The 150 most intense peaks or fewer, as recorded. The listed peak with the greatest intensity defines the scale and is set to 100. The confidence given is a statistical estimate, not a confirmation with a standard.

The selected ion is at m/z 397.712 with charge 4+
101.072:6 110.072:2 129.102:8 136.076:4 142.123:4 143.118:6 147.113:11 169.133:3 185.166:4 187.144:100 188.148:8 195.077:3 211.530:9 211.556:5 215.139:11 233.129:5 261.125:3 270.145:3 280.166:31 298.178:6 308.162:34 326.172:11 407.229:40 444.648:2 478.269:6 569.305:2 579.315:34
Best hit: KM[Oxidation]GLLVMAYGTPYK (confidence 0.40); KMGLLVM[Oxidation]AYGTPYK (confidence 0.20)
Localization is not certain.
Precursor neutral mass: 1586.819 Da
Ions assigned (top candidate):
ion	m/z
y1+	147.113
y3+	407.229
b5++	280.166
y1-H2O+	129.102
imm. Y	136.076

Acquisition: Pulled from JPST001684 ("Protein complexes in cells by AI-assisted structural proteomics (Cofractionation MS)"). Sample origin: Bacillus subtilis subsp. subtilis str. 168. Conditions of this sample: strain: 168. Proteins were subjected to digestion with trypsin. Mass spectrometer: Q Exactive.